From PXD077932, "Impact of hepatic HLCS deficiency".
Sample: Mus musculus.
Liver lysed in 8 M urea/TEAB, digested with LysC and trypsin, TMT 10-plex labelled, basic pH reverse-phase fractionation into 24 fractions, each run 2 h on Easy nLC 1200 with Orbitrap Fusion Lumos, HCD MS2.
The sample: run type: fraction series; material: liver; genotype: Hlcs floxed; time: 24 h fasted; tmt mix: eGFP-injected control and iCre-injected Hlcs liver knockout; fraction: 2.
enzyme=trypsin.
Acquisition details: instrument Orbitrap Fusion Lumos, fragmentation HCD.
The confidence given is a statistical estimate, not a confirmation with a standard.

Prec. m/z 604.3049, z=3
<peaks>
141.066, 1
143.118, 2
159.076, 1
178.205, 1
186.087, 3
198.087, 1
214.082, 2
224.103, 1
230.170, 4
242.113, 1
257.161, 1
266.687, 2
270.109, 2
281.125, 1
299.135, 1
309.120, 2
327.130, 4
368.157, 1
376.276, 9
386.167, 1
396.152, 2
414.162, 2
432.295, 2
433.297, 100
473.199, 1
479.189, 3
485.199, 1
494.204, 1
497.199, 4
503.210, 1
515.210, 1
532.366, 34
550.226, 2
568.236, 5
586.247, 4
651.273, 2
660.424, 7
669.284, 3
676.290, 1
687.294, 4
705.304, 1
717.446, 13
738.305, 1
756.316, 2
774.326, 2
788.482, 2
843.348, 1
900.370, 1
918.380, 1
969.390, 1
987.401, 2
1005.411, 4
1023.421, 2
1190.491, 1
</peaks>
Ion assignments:
* 376.276 = y1
* 433.297 = y2
* 532.366 = y3
* 266.687 = y3 2+
* 660.424 = y5
* 717.446 = y6
* 788.482 = y7
* 705.304 = b8
* 1023.421 = b12
* 270.109 = b3-H2O
* 327.130 = b4-H2O
* 414.162 = b5-H2O
* 515.210 = b6-H2O
* 586.247 = b7-H2O
* 687.294 = b8-H2O
* 774.326 = b9-H2O
* 918.380 = b11-H2O
* 1005.411 = b12-H2O
* 1190.491 = b15-H2O
* 159.076 = a2
* 186.087 = int. AGG
* 230.170 = tag ion
Ranked matches: {"EGTGSTATSSGSAGGAVGK(tmt)": "fairly high, 90%"}
Modified residues: a TMT 6/10/11-plex tag on K19
Elemental formula: C69[13C]4H124N21[15N]O31
Precursor mass error: +1.2 ppm
Intensity explained: 79%
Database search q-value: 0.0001
Observed mass: 1809.893 Da